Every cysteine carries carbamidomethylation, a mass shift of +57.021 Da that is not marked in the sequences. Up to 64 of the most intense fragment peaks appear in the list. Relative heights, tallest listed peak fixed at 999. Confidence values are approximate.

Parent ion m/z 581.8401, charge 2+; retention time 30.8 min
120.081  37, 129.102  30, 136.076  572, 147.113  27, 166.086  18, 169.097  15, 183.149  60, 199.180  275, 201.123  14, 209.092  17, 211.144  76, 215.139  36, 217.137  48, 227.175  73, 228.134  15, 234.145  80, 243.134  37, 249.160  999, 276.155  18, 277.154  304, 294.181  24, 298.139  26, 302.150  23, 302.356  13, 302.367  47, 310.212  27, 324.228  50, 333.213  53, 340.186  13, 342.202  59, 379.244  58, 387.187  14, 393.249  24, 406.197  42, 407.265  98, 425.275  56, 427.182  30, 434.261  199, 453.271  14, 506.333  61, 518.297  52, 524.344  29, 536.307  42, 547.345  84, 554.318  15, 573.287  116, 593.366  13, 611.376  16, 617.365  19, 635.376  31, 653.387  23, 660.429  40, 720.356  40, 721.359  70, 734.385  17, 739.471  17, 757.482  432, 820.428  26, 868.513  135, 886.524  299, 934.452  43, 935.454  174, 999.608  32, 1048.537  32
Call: YIEPLITVSK
Estimated probability: 0.99
Other contenders: none close
Mods: none
Molecular formula: C55H91N11O16
Backbone bonds with an ion: 9 of 9
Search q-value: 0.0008
Source protein: Large ribosomal subunit protein bL17 (rplQ, Q5ZYL7)
Protein positions: 47-56
Taxon: Legionella pneumophila
Peak identities:
120.081  37 = n/a, 129.102  30 = y1-H2O, 136.076  572 = immonium Y, 147.113  27 = y1, 166.086  18 = n/a, 169.097  15 = n/a, 183.149  60 = internal PL-CO, 199.180  275 = n/a, 201.123  14 = internal TV, 209.092  17 = n/a, 211.144  76 = internal PL, 215.139  36 = internal IT, 217.137  48 = n/a, 227.175  73 = n/a, 228.134  15 = n/a, 234.145  80 = y2, 243.134  37 = internal IE, 249.160  999 = a2, 276.155  18 = n/a, 277.154  304 = b2, 294.181  24 = n/a, 298.139  26 = n/a, 302.150  23 = n/a, 302.356  13 = n/a, 302.367  47 = n/a, 310.212  27 = n/a, 324.228  50 = internal PLI, 333.213  53 = y3, 340.186  13 = internal IEP, 342.202  59 = n/a, 379.244  58 = y7^2+, 387.187  14 = n/a, 393.249  24 = n/a, 406.197  42 = b3, 407.265  98 = n/a, 425.275  56 = internal PLIT, 427.182  30 = n/a, 434.261  199 = y4, 453.271  14 = internal IEPL, 506.333  61 = n/a, 518.297  52 = n/a, 524.344  29 = internal PLITV, 536.307  42 = n/a, 547.345  84 = y5, 554.318  15 = n/a, 573.287  116 = n/a, 593.366  13 = n/a, 611.376  16 = internal PLITVS, 617.365  19 = n/a, 635.376  31 = n/a, 653.387  23 = n/a, 660.429  40 = y6, 720.356  40 = n/a, 721.359  70 = n/a, 734.385  17 = n/a, 739.471  17 = y7-H2O, 757.482  432 = y7, 820.428  26 = n/a, 868.513  135 = y8-H2O, 886.524  299 = y8, 934.452  43 = n/a, 935.454  174 = n/a, 999.608  32 = y9, 1048.537  32 = n/a
Likely interfering peptide: IIDVFPAEEK (2+, m/z 580.81): 227.175 -> b2; 276.155 -> y2; 342.202 -> b3; 573.287 -> y5; 720.356 -> y6; 934.452 -> y8

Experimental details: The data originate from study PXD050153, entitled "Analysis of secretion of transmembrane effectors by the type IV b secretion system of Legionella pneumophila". The analysed material came from Legionella pneumophila. The study asks how transmembrane-domain effectors of Legionella pneumophila are secreted by the type IVb (Dot/Icm) secretion system. Bacterial crude membranes were separated on a sucrose density gradient into 12 fractions, and fractions were analysed by in-gel digestion and LC-MS/MS to profile effector localisation. Some inner membrane samples were urea-extracted before analysis. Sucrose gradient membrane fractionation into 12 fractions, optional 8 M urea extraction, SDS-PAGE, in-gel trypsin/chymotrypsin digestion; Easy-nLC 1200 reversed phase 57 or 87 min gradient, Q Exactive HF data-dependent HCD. Proteins were cut into peptides with trypsin. The fragmentation method was HCD.